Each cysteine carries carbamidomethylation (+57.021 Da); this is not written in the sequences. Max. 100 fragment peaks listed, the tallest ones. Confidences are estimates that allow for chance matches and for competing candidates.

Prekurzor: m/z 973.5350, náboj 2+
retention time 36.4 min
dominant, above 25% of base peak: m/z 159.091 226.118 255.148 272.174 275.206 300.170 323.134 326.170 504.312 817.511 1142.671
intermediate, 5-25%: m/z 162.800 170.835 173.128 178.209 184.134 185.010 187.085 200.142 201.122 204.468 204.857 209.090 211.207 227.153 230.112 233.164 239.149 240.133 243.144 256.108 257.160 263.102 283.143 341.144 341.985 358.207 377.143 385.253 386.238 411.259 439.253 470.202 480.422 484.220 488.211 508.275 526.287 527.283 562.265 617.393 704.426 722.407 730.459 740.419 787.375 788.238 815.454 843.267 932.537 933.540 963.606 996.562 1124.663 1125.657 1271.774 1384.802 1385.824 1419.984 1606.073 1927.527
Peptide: WLFDNKPLDISLTQKK
Probability: 0.99
Formula: C91H144N22O25
Monoisotopic mass: 1945.0673 Da
Share of listed intensity explained: 59%
From protein: cytochrome-c oxidase (Fjoh_2537, A5FGW0)
Position in protein: 626-641
Taxon: Flavobacterium johnsoniae
Assigned peaks:
159.091	imm W
173.128	int. IS-CO
201.122	int. IS
230.112	int. TQ
243.144	int. NK
257.160	int. QK
263.102	int. FD
272.174	a2
275.206	y2
300.170	b2
326.170	int. PLD
358.207	int. TQK
377.143	int. FDN
385.253	y3-H2O
386.238	y3-NH3
439.253	int. PLDI
504.312	y4
526.287	int. PLDIS
562.265	b4
617.393	y5
704.426	y6
787.375	b6-NH3
817.511	y7
932.537	y8
933.540	y8 M+1
1124.663	y10-H2O
1125.657	y10-H2O M+1
1142.671	y10
1384.802	y12

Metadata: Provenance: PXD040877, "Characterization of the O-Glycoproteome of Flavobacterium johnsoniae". The sample was prepared from Flavobacterium johnsoniae UW101. Enzyme used for proteolysis: trypsin. MS/MS acquired on Orbitrap Fusion Lumos.